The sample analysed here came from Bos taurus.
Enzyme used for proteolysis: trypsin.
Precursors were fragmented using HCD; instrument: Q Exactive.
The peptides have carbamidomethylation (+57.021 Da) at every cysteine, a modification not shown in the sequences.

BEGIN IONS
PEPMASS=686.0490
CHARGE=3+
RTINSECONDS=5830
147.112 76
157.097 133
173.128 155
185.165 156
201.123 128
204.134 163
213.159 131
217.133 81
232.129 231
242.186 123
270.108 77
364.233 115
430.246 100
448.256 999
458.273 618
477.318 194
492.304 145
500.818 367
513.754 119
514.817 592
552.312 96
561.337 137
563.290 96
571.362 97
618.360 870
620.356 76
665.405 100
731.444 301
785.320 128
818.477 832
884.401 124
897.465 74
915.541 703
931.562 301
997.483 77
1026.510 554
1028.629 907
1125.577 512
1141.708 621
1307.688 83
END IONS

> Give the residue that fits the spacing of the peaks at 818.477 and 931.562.
For a gap of 113.085, the match is leucine or isoleucine (L/I), with residue mass 113.084.

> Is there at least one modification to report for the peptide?
No reportable modification.

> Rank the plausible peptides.
KLPGDVTEGEVISLGLPFGK, probability 99%

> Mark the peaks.
147.112 [y1 +K], 204.134 [y2 +G], 448.256 [y4 +PF], 561.337 [y5 +L], 618.360 [y6 +G], 731.444 [y7 +L], 818.477 [y8 +S], 931.562 [y9 +I], 242.186 [b2 +KL], 897.465 [b9], 1026.510 [b10 +E], 513.754 [b10^2], 1125.577 [b11 +V], 563.290 [b11^2], 430.246 [y4-H2O], 1307.688 [b13-H2O], 173.128 [internal-VT-CO], 185.165 [internal-VI-CO], 201.123 [internal-VT], 213.159 [internal-VI], 270.108 [internal-PGD]

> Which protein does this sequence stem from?
Polypyrimidine tract-binding protein 1 (PTBP1, Q8WN55), residues 65 to 84.